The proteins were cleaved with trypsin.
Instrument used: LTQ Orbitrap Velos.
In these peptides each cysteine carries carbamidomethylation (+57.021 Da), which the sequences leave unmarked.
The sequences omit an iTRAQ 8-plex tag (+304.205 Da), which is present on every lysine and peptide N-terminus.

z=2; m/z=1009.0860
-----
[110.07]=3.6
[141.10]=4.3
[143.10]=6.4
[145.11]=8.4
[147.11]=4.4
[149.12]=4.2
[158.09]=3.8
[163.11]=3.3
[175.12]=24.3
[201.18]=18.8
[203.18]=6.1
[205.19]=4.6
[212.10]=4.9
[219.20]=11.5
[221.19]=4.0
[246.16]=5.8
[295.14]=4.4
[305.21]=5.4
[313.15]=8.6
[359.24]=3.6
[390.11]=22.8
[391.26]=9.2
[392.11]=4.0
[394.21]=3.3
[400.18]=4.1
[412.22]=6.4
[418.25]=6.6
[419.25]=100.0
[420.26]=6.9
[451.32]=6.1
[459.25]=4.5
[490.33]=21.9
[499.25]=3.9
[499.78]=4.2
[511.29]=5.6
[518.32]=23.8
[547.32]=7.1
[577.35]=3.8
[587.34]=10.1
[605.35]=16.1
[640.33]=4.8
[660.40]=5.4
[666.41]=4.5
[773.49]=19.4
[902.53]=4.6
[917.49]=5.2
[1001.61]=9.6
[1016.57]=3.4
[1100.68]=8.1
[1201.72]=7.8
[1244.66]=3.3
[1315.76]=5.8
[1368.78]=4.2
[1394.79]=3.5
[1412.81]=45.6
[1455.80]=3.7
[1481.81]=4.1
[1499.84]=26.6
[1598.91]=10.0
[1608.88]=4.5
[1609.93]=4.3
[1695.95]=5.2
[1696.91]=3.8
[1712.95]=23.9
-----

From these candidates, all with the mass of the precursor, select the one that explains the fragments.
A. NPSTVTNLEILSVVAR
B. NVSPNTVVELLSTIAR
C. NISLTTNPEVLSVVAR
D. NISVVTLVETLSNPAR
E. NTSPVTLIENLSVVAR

Which one? B, NVSPNTVVELLSTIAR.

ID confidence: 99%
Peaks accounted for: y1 at 175.12 | y2 at 246.16 | y3 at 359.24 | y5 at 547.32 | y6 at 660.40 | y7 at 773.49 | y8 at 902.53 | y9 at 1001.61 | y10 at 1100.68 | y11 at 1201.72 | y12 at 1315.76 | y13 at 1412.81 | y14 at 1499.84 | y15 at 1598.91 | b1 at 419.25 | b2 at 518.32 | b3 at 605.35 | b6 at 917.49 | b7 at 1016.57 | y1-NH3 at 158.09 | y13-H2O at 1394.79 | y14-H2O at 1481.81 | b3-H2O at 587.34 | a1 at 391.26 | a2 at 490.33 | PN internal at 212.10 | PNT-H2O internal at 295.14 | PNT internal at 313.15 | SPNT internal at 400.18 | PNTV internal at 412.22 | PNTVV internal at 511.29 | tag ion at 305.21